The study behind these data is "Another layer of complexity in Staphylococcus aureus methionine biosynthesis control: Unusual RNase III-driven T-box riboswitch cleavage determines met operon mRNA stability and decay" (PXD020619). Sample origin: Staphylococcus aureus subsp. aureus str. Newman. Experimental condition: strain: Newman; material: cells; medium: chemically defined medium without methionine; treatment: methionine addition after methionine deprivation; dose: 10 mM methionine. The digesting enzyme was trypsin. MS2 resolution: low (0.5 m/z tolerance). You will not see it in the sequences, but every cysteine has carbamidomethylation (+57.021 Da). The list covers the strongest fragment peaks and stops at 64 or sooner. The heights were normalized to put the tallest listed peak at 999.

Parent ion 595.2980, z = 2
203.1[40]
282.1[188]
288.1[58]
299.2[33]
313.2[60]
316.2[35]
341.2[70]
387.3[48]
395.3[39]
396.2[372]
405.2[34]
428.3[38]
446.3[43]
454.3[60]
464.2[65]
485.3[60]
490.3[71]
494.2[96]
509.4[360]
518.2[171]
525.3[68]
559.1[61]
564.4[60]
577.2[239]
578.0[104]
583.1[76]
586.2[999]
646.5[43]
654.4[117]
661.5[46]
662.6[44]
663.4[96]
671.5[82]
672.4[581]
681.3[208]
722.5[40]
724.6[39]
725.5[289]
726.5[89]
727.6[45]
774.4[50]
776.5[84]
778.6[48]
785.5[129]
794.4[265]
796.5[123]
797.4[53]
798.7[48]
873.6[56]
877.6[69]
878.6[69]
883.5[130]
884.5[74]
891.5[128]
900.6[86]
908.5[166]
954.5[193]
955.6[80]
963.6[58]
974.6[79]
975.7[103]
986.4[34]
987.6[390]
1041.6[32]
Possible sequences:
1. AMSDLYLNPR[+10.0083]	0.99
Elemental formula: C45[13C]6H82N10[15N]4O16S
Theoretical neutral mass: 1188.5837 Da
Mass error: -1.9 ppm
Explained intensity: 62%
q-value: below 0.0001
From protein: Uncharacterized protein (NWMN_1736, A0A0H3K974)
Marked peaks:
203.1[40] [b2]
282.1[188] [y2]
288.1[58] [?]
299.2[33] [?]
313.2[60] [?]
316.2[35] [?]
341.2[70] [?]
387.3[48] [b4-H2O]
395.3[39] [?]
396.2[372] [y3]
405.2[34] [b4]
428.3[38] [?]
446.3[43] [?]
454.3[60] [?]
464.2[65] [?]
485.3[60] [?]
490.3[71] [a5]
494.2[96] [y8²⁺]
509.4[360] [y4]
518.2[171] [b5]
525.3[68] [?]
559.1[61] [?]
564.4[60] [?]
577.2[239] [?]
578.0[104] [?]
583.1[76] [?]
586.2[999] [prec-H2O²⁺]
646.5[43] [?]
654.4[117] [y5-H2O]
661.5[46] [?]
662.6[44] [?]
663.4[96] [b6-H2O]
671.5[82] [?]
672.4[581] [y5]
681.3[208] [b6]
722.5[40] [?]
724.6[39] [?]
725.5[289] [?]
726.5[89] [?]
727.6[45] [?]
774.4[50] [?]
776.5[84] [b7-H2O]
778.6[48] [?]
785.5[129] [y6]
794.4[265] [b7]
796.5[123] [?]
797.4[53] [?]
798.7[48] [?]
873.6[56] [?]
877.6[69] [?]
878.6[69] [?]
883.5[130] [y7-NH3]
884.5[74] [y7-NH3 isotope]
891.5[128] [b8-NH3]
900.6[86] [y7]
908.5[166] [b8]
954.5[193] [?]
955.6[80] [?]
963.6[58] [?]
974.6[79] [?]
975.7[103] [?]
986.4[34] [?]
987.6[390] [y8]
1041.6[32] [?]